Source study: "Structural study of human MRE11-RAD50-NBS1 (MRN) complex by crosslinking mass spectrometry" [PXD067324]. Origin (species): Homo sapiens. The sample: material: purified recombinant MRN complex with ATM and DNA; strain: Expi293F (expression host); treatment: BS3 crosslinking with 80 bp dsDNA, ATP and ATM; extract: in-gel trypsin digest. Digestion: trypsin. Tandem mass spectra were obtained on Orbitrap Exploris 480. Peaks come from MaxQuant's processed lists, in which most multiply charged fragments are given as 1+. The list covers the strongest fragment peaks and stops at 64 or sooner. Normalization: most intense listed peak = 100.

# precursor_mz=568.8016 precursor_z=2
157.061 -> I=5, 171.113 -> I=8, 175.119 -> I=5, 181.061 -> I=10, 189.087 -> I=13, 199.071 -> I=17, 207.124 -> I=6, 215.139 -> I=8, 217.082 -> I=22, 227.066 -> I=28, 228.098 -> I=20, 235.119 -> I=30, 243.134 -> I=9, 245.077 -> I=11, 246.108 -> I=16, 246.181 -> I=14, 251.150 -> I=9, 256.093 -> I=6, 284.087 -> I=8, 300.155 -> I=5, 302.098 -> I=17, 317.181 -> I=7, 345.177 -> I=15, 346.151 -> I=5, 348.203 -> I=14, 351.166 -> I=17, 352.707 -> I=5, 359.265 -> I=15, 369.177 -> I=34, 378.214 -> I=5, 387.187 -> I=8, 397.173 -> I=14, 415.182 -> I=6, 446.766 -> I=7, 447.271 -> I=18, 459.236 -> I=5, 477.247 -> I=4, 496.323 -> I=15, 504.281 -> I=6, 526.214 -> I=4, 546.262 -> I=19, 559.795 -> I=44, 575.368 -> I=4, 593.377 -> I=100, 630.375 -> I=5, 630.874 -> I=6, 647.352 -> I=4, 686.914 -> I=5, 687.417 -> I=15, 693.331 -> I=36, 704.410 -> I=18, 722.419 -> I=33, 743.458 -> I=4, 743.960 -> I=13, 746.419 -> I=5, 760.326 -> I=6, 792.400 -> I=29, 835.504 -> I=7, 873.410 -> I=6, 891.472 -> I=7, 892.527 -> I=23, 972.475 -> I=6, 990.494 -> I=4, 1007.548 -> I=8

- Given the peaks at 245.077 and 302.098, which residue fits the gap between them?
  Gap: 57.021 | Match: glycine (G) | Residue mass: 57.021

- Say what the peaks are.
  246.181 = y2 +VK; 359.265 = y3 +L; 496.323 = y4 +H; 593.377 = y5 +P; 722.419 = y6 +E; 835.504 = y7 +L; 892.527 = y8 +G; 446.766 = y8++; 1007.548 = y9 +N[Deamidated]; 504.281 = y9++; 245.077 = b2 +EN[Deamidated]; 302.098 = b3 +G; 415.182 = b4 +L; 990.494 = b9; 704.410 = y6-H2O; 352.707 = y6-H2O++; 227.066 = b2-H2O; 284.087 = b3-H2O; 397.173 = b4-H2O; 526.214 = b5-H2O; 760.326 = b7-H2O; 873.410 = b8-H2O; 972.475 = b9-H2O; 217.082 = a2; 387.187 = a4; 559.795 = precursor-H2O++; 171.113 = internal GL; 207.124 = internal PH-CO; 215.139 = internal LE-CO; 235.119 = internal PH; 243.134 = internal LE; 251.150 = internal HL; 300.155 = internal GLE; 348.203 = internal PHL; 447.271 = internal PHLV; 477.247 = internal LEPH

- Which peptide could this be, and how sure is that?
  EN[Deamidated]GLEPHLVK
P(correct): 99%

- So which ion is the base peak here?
  That's y5 at m/z 593.377, in other words the last 5 residues (PHLVK), charge 1+.

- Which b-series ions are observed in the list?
  b2, b3, b4 and b9.

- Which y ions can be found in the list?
  y2, y3, y4, y5, y6, y7, y8 and y9.